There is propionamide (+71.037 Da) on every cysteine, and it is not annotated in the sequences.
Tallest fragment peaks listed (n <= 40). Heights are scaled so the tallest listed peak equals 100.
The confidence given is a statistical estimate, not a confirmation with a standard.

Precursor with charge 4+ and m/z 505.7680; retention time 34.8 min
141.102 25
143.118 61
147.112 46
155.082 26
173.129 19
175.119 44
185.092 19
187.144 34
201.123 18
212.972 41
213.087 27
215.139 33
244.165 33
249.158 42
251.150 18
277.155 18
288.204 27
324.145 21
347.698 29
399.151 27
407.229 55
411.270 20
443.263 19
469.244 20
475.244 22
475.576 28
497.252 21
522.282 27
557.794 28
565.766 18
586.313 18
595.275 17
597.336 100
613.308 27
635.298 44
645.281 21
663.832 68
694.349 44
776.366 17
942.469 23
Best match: KKGEPGPPDAN[+0.9840]GTLHLPYK [likely, 75%]; other [unlikely, 25%]
Fragment assignments: 147.112 [y1], 347.698 [b7 2+], 399.151 [internal-PDAN[+0.9840]], 407.229 [y3], 443.263 [b4], 475.244 [y13 3+], 475.576 [y13 3+ isotope], 522.282 [y9 2+], 557.794 [y10 2+], 597.336 [b6], 663.832 [y12 2+]

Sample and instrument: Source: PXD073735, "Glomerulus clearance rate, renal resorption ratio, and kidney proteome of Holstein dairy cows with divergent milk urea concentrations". The origin of the sample is Bos taurus. Recorded for this sample: strain: German Holstein; material: kidney cortex and medulla; medium: total mixed ration, 15% crude protein. Digestion of the proteins employed trypsin. Instrument | Q Exactive HF.